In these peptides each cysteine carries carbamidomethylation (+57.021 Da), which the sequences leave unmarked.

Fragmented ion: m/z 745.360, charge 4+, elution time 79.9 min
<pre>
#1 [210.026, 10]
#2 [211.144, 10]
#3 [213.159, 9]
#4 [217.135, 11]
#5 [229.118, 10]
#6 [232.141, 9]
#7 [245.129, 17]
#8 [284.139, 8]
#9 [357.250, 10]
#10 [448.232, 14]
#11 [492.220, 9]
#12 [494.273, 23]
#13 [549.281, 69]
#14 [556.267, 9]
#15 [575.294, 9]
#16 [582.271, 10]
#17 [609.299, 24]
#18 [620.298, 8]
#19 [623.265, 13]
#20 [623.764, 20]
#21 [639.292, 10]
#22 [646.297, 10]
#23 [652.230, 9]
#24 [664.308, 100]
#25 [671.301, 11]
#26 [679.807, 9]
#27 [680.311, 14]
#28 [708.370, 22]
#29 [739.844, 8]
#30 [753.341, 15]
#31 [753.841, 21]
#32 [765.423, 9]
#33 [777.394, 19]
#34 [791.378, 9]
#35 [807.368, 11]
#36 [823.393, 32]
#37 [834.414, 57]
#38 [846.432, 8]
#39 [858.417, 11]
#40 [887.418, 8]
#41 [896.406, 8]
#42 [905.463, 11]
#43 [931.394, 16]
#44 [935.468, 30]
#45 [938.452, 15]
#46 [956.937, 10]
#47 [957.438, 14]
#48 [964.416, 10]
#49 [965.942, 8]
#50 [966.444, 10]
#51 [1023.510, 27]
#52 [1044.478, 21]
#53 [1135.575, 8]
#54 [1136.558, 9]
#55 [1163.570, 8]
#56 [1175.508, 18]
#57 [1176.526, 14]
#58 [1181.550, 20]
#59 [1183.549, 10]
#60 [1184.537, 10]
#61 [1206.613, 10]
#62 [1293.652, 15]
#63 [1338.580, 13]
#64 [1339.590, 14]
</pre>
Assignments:
y3: 448.232
y4: 549.281
y5: 664.308
y6: 777.394
y7: 834.414
y8: 935.468
y10: 1135.575
y11: 1206.613
y12: 1293.652
b5: 492.220
b6: 639.292
b8: 931.394
b9: 1044.478
b10: 1175.508
b11: 1338.580
b17++: 965.942
y5-H2O: 646.297
b17-H2O++: 956.937
int PL: 211.144
int LD: 229.118
int PAHFE: 582.271
b17-H2O++ M+1: 957.438
b17++ M+1: 966.444
b11 M+1: 1339.590
Matches:
1. GEPAHFEYLMYPLHSASITGLDTCIR - 99%
PTMs: only the fixed ones
Calculated mass: 2977.4102 Da
Intensity explained: 49%
Backbone bonds with an ion: 16 of 25
Precursor neutral mass: 2977.411 Da
Order not fixed by the main ion series: G1-H5, E7-Y8, P12-H14, C24-R26

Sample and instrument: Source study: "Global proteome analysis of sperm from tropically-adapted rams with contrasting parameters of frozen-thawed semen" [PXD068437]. The sample derives from Ovis aries. The sample: strain: hair sheep. enzyme=trypsin. Spectra were acquired on Q Exactive Plus.